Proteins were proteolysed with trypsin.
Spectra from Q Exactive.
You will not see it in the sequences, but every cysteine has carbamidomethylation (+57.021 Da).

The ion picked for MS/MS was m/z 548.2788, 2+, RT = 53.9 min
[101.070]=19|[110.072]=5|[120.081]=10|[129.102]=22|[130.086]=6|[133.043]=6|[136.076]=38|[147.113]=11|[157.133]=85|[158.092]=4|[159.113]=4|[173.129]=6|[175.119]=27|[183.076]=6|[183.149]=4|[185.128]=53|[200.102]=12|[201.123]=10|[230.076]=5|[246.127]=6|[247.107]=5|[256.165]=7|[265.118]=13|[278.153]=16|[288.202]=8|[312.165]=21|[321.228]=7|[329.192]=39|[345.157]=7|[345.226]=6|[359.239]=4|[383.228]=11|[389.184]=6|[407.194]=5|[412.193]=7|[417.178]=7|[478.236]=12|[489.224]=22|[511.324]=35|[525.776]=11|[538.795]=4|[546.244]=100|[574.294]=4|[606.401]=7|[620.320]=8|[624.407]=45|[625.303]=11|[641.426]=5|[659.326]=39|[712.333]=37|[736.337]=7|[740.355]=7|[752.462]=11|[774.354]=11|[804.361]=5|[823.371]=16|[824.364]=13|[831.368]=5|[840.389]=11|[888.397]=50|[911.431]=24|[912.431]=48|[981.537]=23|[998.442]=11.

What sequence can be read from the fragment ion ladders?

The 2+ precursor at m/z 548.2788 corresponds to a neutral mass of 1094.543 Da.

y series, read from the C-terminus, beginning at water plus a proton (19.018):
y1 147.113: +128.095 = K
y2 278.153: +131.040 = M
y3 407.194: +129.041 = E
y4 478.236: +71.042 = A
y5 625.303: +147.067 = F
y6 712.333: +87.030 = S
y7 840.389: +128.056 = Q
y8 911.431: +71.042 = A
Remaining mass between the last y ion and MH+: 184.12 = a gap that could be A + L/I

b series (read from the N-terminus; start 1.007, a proton):
b2 185.128: +184.121 = a gap that could be A + L/I
b3 256.165: +71.037 = A

So far the sequence reads <gap 184.121>AQSFAEMK, with masses in place of the unread parts.

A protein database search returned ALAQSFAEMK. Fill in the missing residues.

AL weighs 184.121, for the gap of 184.121.
The whole peptide comes to 1094.543 Da, against 1094.543 measured.

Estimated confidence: 99%
Identified fragments: 101.070 [Imm-Q], 120.081 [Imm-F], 129.102 [y1-H2O], 130.086 [y1-NH3], 147.113 [y1], 157.133 [a2], 185.128 [b2], 256.165 [b3], 278.153 [y2], 389.184 [y3-H2O], 407.194 [y3], 478.236 [y4], 625.303 [y5], 712.333 [y6], 823.371 [y7-NH3], 840.389 [y7], 911.431 [y8]
Likely co-fragmented peptide: KPLTAIQGGDLGCPGR, 3+, precursor 547.29. Ions: 175.119 [y1], 329.192 [y3], 489.224 [y4], 511.324 [b5], 546.244 [y5], 624.407 [b6], 659.326 [y6], 752.462 [b7], 774.354 [y7], 888.397 [y9], 981.537 [b10]